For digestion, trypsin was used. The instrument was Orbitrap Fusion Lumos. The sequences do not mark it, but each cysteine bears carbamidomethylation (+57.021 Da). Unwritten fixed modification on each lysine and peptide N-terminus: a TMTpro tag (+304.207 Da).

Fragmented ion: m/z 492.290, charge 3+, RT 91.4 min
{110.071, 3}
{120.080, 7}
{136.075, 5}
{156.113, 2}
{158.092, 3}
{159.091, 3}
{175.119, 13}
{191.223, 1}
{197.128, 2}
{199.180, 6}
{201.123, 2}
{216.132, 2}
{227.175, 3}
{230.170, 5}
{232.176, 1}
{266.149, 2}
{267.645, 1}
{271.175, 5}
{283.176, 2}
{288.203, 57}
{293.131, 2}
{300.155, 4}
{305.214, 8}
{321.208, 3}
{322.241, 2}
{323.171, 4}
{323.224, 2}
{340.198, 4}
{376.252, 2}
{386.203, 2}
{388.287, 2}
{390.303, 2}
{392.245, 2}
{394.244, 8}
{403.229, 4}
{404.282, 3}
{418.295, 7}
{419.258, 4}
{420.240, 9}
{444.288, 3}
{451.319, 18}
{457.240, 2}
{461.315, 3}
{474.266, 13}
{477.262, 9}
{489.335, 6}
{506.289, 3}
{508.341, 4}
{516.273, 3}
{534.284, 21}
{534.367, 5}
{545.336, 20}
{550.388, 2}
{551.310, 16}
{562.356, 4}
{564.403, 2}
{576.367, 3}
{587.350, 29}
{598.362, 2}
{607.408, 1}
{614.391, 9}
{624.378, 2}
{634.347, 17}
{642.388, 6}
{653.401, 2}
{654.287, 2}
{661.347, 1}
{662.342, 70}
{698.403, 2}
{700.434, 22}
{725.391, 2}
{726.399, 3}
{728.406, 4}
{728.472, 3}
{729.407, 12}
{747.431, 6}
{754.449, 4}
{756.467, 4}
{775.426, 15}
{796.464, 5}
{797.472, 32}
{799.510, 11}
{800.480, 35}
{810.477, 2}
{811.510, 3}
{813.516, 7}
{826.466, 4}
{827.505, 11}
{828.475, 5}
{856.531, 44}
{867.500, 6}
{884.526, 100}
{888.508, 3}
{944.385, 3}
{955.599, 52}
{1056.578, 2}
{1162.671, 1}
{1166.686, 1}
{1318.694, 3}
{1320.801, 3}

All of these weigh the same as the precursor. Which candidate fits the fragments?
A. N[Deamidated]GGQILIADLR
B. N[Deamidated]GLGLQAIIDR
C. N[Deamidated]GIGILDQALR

Choice A, N[Deamidated]GGQILIADLR. b and y ions matched in the spectrum: 13 for A, 6 for B and 4 for C.

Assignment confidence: 0.98
Labelled peaks: 158.092 [y1-17], 175.119 [y1], 271.175 [y2-17], 288.203 [y2], 300.155 [int(IAD)], 305.214 [cleaved tag], 386.203 [y3-17], 392.245 [a1], 403.229 [y3], 420.240 [b1], 457.240 [y4-17], 474.266 [y4], 477.262 [b2], 506.289 [a3], 516.273 [b3-18], 534.284 [b3], 587.350 [y5], 634.347 [a4], 662.342 [b4], 700.434 [y6], 747.431 [a5], 775.426 [b5], 813.516 [y7], 888.508 [b6]